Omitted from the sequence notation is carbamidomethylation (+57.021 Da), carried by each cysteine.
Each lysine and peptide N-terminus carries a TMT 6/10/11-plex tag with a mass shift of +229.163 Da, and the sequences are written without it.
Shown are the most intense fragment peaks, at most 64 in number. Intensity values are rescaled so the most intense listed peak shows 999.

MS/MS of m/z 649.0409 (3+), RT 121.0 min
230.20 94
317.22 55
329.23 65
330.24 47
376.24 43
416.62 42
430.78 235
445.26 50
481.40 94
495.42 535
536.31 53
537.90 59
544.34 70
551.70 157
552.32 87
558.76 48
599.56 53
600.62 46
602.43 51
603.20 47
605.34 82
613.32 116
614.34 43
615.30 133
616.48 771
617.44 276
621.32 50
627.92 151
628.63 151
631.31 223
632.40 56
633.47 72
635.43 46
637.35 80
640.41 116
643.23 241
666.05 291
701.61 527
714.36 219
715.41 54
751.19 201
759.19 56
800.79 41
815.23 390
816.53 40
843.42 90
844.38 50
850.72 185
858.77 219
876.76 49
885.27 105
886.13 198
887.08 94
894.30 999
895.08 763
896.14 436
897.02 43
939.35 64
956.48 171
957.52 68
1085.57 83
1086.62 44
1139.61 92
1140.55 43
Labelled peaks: 430.78 is b4^2 | 445.26 is y4 | 495.42 is b5^2 | 544.34 is y5 | 551.70 is b6^2 | 615.30 is y6 | 616.48 is b7^2 | 643.23 is p-H2O^3 | 666.05 is b8^2 | 701.61 is b9^2 | 714.36 is y7 | 715.41 is y7+i | 751.19 is b10^2 | 815.23 is y13^2 or b11^2 | 843.42 is y8 | 844.38 is y8+i | 850.72 is b12^2 | 886.13 is b13^2 | 956.48 is y9 | 957.52 is y9+i | 1085.57 is y10 | 1086.62 is y10+i
Best candidate: SGKEEIEVAVQAAR
Probability: 0.99
Precursor error: -1.9 ppm
Cleavages seen: 9 of 13
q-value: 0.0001
Observed mass: 1944.101 Da
Specificity: one end was not made by the enzyme

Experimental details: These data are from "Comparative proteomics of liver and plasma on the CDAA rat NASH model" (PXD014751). Origin (species): Rattus norvegicus. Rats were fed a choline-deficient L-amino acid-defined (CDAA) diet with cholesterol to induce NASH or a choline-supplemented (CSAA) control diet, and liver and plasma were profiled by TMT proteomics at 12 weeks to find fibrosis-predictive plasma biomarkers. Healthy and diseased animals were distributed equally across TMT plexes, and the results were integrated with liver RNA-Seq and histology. Conditions of this sample: strain: Han Wistar (RjHan:WI); time: 12 weeks on diet; diet: CDAA and CSAA animals mixed in one TMT plex. Digestion: trypsin. Instrument and fragmentation method: Orbitrap Fusion Lumos, CID. Fragment m/z values are accurate only to about 0.5.